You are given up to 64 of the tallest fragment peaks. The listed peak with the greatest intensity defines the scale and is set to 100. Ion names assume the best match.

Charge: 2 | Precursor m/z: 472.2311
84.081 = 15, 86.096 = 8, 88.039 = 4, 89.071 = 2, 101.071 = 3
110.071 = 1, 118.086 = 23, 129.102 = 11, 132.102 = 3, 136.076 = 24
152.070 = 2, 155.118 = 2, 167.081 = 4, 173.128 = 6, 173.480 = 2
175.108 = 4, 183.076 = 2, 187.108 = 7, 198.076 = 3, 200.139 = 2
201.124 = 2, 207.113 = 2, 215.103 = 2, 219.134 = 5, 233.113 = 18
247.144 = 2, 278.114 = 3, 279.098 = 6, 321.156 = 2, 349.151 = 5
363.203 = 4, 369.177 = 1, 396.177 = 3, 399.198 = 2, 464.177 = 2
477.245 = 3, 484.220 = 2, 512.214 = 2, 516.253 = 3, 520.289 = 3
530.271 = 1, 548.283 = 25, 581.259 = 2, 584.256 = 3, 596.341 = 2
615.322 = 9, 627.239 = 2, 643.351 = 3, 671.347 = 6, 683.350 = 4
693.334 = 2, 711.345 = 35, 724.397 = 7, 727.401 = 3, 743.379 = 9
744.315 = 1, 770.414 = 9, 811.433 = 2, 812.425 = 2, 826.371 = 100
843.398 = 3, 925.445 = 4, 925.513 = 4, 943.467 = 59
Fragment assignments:
- immonium K-NH3, 84.08
- immonium D, 88.04
- y1, 118.09
- immonium Y, 136.08
- b2, 200.14
- y2-H2O, 215.10
- y2, 233.11
- YGG internal, 278.11
- YD internal, 279.10
- AYGG internal, 349.15
- b3, 363.20
- y3, 396.18
- b5, 477.25
- a6, 520.29
- b6-H2O, 530.27
- b6, 548.28
- y6, 581.26
- a7, 683.35
- b7-H2O, 693.33
- b7, 711.35
- y7, 744.32
- b8, 826.37
Leading candidate: KAYGGAYDV
Probability correct: 99%
Modifications: none
Calculated mass: 942.4447 Da
Precursor mass error: +3.1 ppm
Backbone bonds with an ion: 6 of 8
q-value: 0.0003
From protein: Propionyl-CoA carboxylase beta chain, mitochondrial (PCCB, P05166)
Protein positions: 433-441
Organism: Homo sapiens
Precursor neutral mass: 942.448 Da

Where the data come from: The sample derives from Homo sapiens. The sample: run type: fraction series; strain: SK-N-MC expressing HLA-A*02:01; material: cells; health: Ewing sarcoma; treatment: untreated; extract: HLA class I peptides (bb7.2 immunoprecipitation); fraction: 3. Proteolytic digestion was not part of the sample preparation. The data come from Orbitrap Fusion.